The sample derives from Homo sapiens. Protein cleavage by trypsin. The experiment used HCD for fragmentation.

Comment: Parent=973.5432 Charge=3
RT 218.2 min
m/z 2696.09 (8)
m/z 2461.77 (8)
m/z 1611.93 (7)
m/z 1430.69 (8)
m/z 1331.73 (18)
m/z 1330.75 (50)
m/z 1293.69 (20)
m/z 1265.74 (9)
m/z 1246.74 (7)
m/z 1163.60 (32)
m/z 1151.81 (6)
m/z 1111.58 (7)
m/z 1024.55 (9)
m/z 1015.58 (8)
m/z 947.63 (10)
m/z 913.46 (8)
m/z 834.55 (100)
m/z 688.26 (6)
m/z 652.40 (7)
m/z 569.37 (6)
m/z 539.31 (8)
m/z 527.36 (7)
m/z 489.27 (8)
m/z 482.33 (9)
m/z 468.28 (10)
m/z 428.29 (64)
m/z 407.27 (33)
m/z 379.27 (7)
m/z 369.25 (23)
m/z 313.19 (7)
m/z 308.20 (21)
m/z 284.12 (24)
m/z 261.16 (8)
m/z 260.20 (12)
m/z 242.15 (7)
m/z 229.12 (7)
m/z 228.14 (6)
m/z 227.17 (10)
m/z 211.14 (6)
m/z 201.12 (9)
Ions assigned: 260.20 (y2 +IK); 428.29 (y4 +PA); 527.36 (y5 +V); 834.55 (y8 +PPL); 947.63 (y9 +L); 1265.74 (y12 +ASC[Carbamidomethyl]); 227.17 (b2 +LI); 369.25 (b4 +AA); 482.33 (b5 +L); 569.37 (b6 +S); 652.40 (b7-18); 201.12 (int(LS)); 211.14 (int(LP)); 228.14 (int(QV)); 308.20 (int(LPP)); 407.27 (int(PPLV))
Best match: LIAALSTPSQQVQESVASC[Carbamidomethyl]LPPLVPAIK picked at isotope +1 (highly likely, 90%)
Mods: carbamidomethylation on C19
Monoisotopic mass: 2916.5994 Da
Taxon: Homo sapiens
Order taken from the database: T7-V16, A17-C19, P21-L23, P25-A26, I27-K28